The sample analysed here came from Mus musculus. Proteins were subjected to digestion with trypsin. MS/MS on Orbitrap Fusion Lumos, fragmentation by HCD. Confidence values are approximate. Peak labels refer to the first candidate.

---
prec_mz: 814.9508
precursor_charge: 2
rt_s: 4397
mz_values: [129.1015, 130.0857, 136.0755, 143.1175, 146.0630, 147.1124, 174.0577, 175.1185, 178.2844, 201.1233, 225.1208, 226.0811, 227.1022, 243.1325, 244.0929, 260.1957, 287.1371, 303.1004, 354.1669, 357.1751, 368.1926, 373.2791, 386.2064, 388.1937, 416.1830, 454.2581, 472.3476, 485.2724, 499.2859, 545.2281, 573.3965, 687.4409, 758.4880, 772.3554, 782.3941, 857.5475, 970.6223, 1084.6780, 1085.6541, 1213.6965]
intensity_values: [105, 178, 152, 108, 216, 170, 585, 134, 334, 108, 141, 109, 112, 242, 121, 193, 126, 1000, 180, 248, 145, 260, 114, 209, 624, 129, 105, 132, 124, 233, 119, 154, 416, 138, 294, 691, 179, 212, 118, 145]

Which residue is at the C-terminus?
Lysine, symbol K.

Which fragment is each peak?
y1 147.1124, y2 260.1957, y3 373.2791, y4 472.3476, y5 573.3965, y6 687.4409, y7 758.4880, y8 857.5475, y9 970.6223, y10 1084.6780, y11 1213.6965, b1 174.0577, b2 303.1004, b3 416.1830, b4 545.2281, b6 772.3554, y1-H2O 129.1015, y1-NH3 130.0857, a1 146.0630, a3 388.1937, int TV 201.1233, int EL-H2O 225.1208, int EN-H2O 226.0811, int EL 243.1325, int EN 244.0929, int LEN 357.1751

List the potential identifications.
1. [Delta:H(2)C(2)]-M[Oxidation]ELENIVANTVLLK, 0.90

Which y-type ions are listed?
y1, y2, y3, y4, y5, y6, y7, y8, y9, y10 and y11.

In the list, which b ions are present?
b1, b2, b3, b4 and b6.